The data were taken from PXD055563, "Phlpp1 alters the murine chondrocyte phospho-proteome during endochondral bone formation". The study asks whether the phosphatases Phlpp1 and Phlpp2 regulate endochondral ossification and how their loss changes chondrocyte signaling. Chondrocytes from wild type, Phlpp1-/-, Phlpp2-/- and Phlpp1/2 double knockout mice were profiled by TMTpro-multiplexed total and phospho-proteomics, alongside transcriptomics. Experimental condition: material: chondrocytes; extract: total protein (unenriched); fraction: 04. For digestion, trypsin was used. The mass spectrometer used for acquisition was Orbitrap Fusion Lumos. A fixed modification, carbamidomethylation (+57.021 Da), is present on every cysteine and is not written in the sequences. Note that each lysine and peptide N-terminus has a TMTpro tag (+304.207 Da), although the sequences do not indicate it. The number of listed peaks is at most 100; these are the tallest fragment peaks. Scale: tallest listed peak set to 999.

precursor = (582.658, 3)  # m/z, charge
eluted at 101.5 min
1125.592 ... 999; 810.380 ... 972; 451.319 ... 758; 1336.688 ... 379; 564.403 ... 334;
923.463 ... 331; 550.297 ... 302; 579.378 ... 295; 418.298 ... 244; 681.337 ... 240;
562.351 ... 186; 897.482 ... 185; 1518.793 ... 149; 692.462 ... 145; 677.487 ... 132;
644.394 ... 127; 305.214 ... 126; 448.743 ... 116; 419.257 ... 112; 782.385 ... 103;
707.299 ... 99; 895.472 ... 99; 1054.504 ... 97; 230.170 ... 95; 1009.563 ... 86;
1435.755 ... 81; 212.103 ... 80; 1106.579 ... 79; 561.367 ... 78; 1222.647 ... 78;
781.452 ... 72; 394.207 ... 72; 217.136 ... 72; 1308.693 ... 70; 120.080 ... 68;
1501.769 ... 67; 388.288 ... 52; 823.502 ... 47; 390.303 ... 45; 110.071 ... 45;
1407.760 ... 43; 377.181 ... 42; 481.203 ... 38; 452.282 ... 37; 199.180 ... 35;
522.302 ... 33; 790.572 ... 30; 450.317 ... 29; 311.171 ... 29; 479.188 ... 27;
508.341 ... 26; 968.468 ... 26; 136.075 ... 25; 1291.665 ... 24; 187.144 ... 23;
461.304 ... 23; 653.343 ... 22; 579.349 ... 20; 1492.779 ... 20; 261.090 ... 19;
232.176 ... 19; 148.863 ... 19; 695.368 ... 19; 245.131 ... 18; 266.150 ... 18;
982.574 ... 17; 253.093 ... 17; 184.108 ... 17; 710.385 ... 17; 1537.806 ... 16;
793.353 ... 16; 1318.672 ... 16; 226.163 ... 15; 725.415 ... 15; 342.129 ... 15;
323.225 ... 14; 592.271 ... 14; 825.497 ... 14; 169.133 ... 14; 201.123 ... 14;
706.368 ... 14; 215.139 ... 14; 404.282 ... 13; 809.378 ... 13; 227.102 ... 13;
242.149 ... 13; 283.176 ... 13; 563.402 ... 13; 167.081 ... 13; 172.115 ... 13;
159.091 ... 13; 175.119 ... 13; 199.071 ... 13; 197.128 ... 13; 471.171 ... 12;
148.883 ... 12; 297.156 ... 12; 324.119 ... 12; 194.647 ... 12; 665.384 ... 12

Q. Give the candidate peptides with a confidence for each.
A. NMMEIMIQK
Estimated probability: 0.99

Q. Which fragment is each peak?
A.
  217.14 internal-IM-CO
  226.16 y1++
  242.15 internal-IQ
  245.13 internal-IM
  261.09 internal-ME
  305.21 whole tag
  419.26 b1+
  451.32 y1+
  522.30 a2+
  550.30 b2+
  561.37 y2-H2O+
  562.35 y2-NH3+
  579.38 y2+
  653.34 a3+
  681.34 b3+
  692.46 y3+
  782.39 a4+
  793.35 b4-NH3+
  810.38 b4+
  823.50 y4+
  895.47 a5+
  923.46 b5+
  1054.50 b6+

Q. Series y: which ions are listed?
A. y1, y2, y3 and y4.

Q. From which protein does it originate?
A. Nuclear factor NF-kappa-B p100 subunit (Nfkb2, Q9WTK5), residues 145 to 153.

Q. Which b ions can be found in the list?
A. b1, b2, b3, b4, b5 and b6.

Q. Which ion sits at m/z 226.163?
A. m/z: 226.163 | Ion: y1++ | Description: the last residue (K), charge 2+